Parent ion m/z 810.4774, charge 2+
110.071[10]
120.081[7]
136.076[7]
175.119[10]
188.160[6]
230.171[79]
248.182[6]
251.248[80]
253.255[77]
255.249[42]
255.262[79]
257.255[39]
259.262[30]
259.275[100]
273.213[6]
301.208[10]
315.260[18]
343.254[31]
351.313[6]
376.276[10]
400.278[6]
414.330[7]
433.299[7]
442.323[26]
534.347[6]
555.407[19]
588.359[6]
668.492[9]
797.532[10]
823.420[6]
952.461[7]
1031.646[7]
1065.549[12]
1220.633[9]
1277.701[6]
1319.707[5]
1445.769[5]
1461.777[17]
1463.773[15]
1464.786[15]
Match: [TMT6plex]-LVLLEC[Carbamidomethyl]ETGK[TMT6plex]
Estimated probability: 0.99
Modified residues: a TMT 6/10/11-plex tag on the N-terminus, carbamidomethylation on C6 and a TMT 6/10/11-plex tag on K10; Molecular formula: C66[13C]8H128N14[15N]2O21S; Share of listed intensity explained: 30%; Cleavages seen: 8 of 9; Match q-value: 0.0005; Measured neutral mass: 1618.940 Da
Labelled peaks: 230.171 is intact tag | 315.260 is a1 | 343.254 is b1 | 376.276 is y1 | 414.330 is a2 | 433.299 is y2 | 442.323 is b2 | 534.347 is y3 | 555.407 is b3 | 668.492 is b4 | 797.532 is b5 | 823.420 is y5 | 952.461 is y6 | 1065.549 is y7 | 1277.701 is y9

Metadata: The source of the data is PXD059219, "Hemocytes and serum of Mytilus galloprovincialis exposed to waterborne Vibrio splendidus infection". The biological material was derived from Mytilus galloprovincialis. Recorded for this sample: run type: fraction series; material: hemocytes; tmt mix: 5 control and 5 Vibrio splendidus infected pools; fraction: high pH fraction 6. Protease: trypsin. Recorded on LTQ Orbitrap Elite.